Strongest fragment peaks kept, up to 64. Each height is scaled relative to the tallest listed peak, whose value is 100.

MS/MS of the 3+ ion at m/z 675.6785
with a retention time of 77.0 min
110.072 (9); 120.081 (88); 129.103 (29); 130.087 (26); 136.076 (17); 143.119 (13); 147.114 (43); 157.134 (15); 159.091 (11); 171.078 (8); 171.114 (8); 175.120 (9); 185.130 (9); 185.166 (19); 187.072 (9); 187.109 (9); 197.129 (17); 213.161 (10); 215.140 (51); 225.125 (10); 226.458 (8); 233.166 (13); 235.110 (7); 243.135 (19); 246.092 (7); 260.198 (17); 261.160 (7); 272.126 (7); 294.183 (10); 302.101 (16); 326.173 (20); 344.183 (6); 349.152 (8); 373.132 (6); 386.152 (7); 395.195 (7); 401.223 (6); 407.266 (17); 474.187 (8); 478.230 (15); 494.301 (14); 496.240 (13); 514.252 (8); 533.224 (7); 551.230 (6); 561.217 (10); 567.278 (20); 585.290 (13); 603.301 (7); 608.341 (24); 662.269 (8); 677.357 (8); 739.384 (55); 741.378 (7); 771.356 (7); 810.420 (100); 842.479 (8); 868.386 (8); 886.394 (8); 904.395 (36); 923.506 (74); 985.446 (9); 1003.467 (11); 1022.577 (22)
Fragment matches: 120.081 Imm-F, 129.103 y(1)-H2O, 130.087 y(1)-NH3, 147.114 y(1), 157.134 LA-CO internal, 185.130 LA internal, 185.166 VL-CO internal, 187.072 GE internal, 213.161 VL internal, 215.140 a(2), 225.125 b(2)-H2O, 233.166 FI-CO internal, 235.110 SF internal, 243.135 b(2), 246.092 MN internal, 260.198 y(2), 261.160 FI internal, 302.101 GED internal, 326.173 b(3)-H2O, 344.183 b(3), 349.152 NSF internal, 407.266 y(3), 494.301 y(4), 514.252 b(5)-H2O, 585.290 b(6)-H2O, 603.301 b(6), 608.341 y(5), 739.384 y(6), 771.356 b(8)-H2O, 810.420 y(7), 904.395 b(9), 923.506 y(8), 985.446 b(10)-H2O, 1003.467 b(10), 1022.577 y(9)
Peptide: ELTSTAGEDVVLAMNSFIK - very high, 99%
Formula: C88H145N21O31S
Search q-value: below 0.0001

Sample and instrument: For digestion, trypsin was used. How were the ions fragmented? By HCD.